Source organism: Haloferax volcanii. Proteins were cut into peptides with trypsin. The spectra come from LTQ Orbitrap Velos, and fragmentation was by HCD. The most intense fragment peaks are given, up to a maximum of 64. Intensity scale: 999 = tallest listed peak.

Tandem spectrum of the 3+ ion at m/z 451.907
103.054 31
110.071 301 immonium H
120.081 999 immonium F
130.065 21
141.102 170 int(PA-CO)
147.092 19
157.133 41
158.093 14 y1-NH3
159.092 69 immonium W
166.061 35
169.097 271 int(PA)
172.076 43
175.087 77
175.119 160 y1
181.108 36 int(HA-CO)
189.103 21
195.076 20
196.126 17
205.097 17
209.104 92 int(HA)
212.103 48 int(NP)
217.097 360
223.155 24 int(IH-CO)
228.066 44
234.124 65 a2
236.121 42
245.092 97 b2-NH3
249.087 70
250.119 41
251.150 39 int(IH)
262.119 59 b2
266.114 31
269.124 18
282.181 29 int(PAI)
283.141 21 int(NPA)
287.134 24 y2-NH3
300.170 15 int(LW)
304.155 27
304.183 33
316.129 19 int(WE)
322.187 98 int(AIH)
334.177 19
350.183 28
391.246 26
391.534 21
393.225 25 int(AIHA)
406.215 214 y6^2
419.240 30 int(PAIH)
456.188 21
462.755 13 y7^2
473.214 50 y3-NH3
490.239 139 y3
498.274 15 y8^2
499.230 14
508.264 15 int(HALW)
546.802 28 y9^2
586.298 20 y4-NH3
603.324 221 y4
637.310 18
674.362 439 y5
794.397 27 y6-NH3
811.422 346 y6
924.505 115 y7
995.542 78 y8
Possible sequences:
#1 FNPAIHALWER, 99%
Calculated monoisotopic mass: 1352.6990 Da
Intensity explained: 79%
Cleavages seen: 8 of 10
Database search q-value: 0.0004